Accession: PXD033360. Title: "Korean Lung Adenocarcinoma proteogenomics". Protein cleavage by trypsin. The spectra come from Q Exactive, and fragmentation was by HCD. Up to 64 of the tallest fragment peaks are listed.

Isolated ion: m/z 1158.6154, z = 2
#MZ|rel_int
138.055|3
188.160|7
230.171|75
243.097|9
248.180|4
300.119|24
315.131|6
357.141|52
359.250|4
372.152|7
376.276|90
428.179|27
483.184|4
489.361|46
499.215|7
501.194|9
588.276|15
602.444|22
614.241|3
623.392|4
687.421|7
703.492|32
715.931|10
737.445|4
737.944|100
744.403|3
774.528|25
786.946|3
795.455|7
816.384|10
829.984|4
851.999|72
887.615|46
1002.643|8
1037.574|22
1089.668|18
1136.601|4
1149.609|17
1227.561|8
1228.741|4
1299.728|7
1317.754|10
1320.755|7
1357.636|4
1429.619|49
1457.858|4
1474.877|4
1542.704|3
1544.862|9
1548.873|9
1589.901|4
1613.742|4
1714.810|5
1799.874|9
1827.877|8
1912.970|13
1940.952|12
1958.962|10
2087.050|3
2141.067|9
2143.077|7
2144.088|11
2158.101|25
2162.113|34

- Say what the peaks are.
  376.276 = y1 | 489.361 = y2 | 602.444 = y3 | 703.492 = y4 | 774.528 = y5 | 887.615 = y6 | 1002.643 = y7 | 1089.668 = y8 | 687.421 = y10++ | 1474.877 = y11 | 737.944 = y11++ | 1589.901 = y12 | 795.455 = y12++ | 851.999 = y13++ | 1037.574 = y18++ | 243.097 = b2 | 300.119 = b3 | 357.141 = b4 | 428.179 = b5 | 499.215 = b6 | 614.241 = b7 | 1227.561 = b12 | 1429.619 = b14 | 1542.704 = b15 | 1613.742 = b16 | 1827.877 = b18 | 1940.952 = b19 | 359.250 = y1-NH3 | 1228.741 = y9-NH3 | 1457.858 = y11-NH3 | 786.946 = y12-NH3++ | 1799.874 = a18 | 1912.970 = a19 | 1149.609 = parent-H2O++ | 315.131 = EGGA internal | 230.171 = intact tag

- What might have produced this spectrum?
  [Acetyl]-AEGGAADLDTQRSDIATLLK[TMT6plex] (0.99)

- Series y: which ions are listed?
  y1, y2, y3, y4, y5, y6, y7, y8, y10, y11, y12, y13 and y18.

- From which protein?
  Ubiquitin carboxyl-terminal hydrolase 15 (USP15, Q9Y4E8), residues 2 to 21.

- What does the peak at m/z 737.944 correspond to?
  At m/z 737.944: y11++, corresponding to the last 11 residues (TQRSDIATLLK), charge 2+.

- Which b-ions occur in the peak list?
  b2, b3, b4, b5, b6, b7, b12, b14, b15, b16, b18 and b19.